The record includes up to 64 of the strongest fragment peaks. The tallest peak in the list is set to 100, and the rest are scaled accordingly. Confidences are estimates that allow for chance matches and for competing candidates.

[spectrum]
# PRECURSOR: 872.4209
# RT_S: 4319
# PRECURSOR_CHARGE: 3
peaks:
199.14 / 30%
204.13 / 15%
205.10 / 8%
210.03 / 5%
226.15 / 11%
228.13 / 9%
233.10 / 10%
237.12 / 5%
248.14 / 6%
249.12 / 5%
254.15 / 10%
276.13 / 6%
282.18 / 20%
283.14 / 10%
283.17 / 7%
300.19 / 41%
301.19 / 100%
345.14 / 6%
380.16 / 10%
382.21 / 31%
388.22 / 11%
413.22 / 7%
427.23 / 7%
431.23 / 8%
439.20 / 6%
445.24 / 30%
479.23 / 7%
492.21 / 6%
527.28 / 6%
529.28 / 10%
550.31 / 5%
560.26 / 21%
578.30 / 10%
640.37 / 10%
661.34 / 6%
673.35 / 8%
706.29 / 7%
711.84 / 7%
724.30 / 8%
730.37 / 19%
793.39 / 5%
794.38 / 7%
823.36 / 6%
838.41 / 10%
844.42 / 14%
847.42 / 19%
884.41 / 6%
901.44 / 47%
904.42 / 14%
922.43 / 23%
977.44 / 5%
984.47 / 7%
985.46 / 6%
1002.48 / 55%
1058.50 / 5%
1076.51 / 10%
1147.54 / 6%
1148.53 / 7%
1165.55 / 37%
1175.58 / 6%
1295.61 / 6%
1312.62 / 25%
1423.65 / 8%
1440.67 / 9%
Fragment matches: 204.13 -> y2+ | 301.19 -> y3+ | 388.22 -> y4+ | 445.24 -> y5+ | 560.26 -> y6+ | 673.35 -> y7+ | 730.37 -> y8+ | 844.42 -> y9+ | 901.44 -> y10+ | 1002.48 -> y11+ | 1165.55 -> y12+ | 1312.62 -> y13+ | 1440.67 -> y14+ | 847.42 -> y17++ | 199.14 -> b2+ | 300.19 -> b3+ | 431.23 -> b4+ | 578.30 -> b5+ | 794.38 -> b7+ | 922.43 -> b8+ | 1076.51 -> b10+ | 1175.58 -> b11+ | 283.17 -> y3-H2O+ | 427.23 -> y5-H2O+ | 884.41 -> y10-NH3+ | 984.47 -> y11-H2O+ | 985.46 -> y11-NH3+ | 1147.54 -> y12-H2O+ | 1423.65 -> y14-NH3+ | 711.84 -> y14-H2O++ | 838.41 -> y17-H2O++ | 282.18 -> b3-H2O+ | 413.22 -> b4-H2O+ | 661.34 -> b6-H2O+ | 904.42 -> b8-H2O+ | 1058.50 -> b10-H2O+ | 550.31 -> a5+ | 205.10 -> int(TM-CO) | 228.13 -> int(VQ) | 233.10 -> int(TM) | 248.14 -> int(QF-CO) | 249.12 -> int(FT) | 254.15 -> int(PGV) | 276.13 -> int(QF) | 345.14 -> int(TDQ) | 380.16 -> int(TMF) | 382.21 -> int(QPGV) | 439.20 -> int(QFY) | 479.23 -> int(VTMF) | 492.21 -> int(FTDQ) | 529.28 -> int(PGVQF) | 1148.53 -> y12-H2O+ isotope
Peptide matches:
1. VVTMFTDQPGVQFYTGNGLDGSPGK - 99%
Modified residues: none; Molecular formula: C116H175N29O38S; Cleavages seen: 20 of 24; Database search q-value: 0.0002; Protein match: Aldose 1-epimerase (PLOB_00041538, A0ABN8PCU3); Residues: 267-291; Protein's organism: Porites lobata; Order not shown by the fragments: T6-D7, P9-G10, G24-K25

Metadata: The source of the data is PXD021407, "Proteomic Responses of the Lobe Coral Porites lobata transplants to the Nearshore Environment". The sample comes from Porites lobata. The sample: material: coral fragment; extract: host S9 post-mitochondrial protein fraction, tryptic digest. The sample was digested using trypsin. Peptides were fragmented with HCD and the spectra were recorded on Q Exactive.